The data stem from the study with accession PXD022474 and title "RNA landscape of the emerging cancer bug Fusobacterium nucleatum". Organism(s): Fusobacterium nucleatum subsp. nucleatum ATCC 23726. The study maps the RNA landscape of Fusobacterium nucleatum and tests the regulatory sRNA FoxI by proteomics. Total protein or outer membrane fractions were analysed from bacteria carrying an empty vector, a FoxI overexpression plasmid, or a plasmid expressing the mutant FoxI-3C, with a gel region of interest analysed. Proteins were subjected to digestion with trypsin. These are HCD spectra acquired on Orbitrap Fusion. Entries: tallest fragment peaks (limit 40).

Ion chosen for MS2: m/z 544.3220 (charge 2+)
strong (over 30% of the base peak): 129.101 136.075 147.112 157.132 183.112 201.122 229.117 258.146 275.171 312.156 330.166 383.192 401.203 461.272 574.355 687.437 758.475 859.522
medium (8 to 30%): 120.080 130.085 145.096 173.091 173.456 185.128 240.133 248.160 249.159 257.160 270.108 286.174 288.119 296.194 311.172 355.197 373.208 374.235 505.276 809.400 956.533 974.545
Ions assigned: [(147.11, "y1"), (275.17, "y2"), (374.24, "y3"), (461.27, "y4"), (574.36, "y5"), (687.44, "y6"), (758.48, "y7"), (859.52, "y8"), (974.55, "y9"), (229.12, "b2"), (330.17, "b3"), (401.20, "b4"), (129.10, "y1-H2O"), (130.09, "y1-NH3"), (257.16, "y2-H2O"), (258.15, "y2-NH3"), (956.53, "y9-H2O"), (312.16, "b3-H2O"), (383.19, "b4-H2O"), (201.12, "a2"), (373.21, "a4"), (145.10, "internal-TA-CO"), (157.13, "internal-AI-CO"), (173.09, "internal-TA"), (185.13, "internal-AI"), (270.11, "internal-DTA-H2O"), (286.17, "internal-TAI"), (288.12, "internal-DTA")]
Candidate: LDTAIISVQK, very strong, 99%
Modifications: none; Calculated monoisotopic mass: 1086.6285 Da; Precursor error: +0.9 ppm; Intensity explained: 81%; Bond coverage: 9 of 9; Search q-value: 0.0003; From protein: Glutaconate CoA-transferase subunit A (gctA, D5RC25); Position in protein: 174-183; Species: Fusobacterium nucleatum; Neutral mass: 1086.629 Da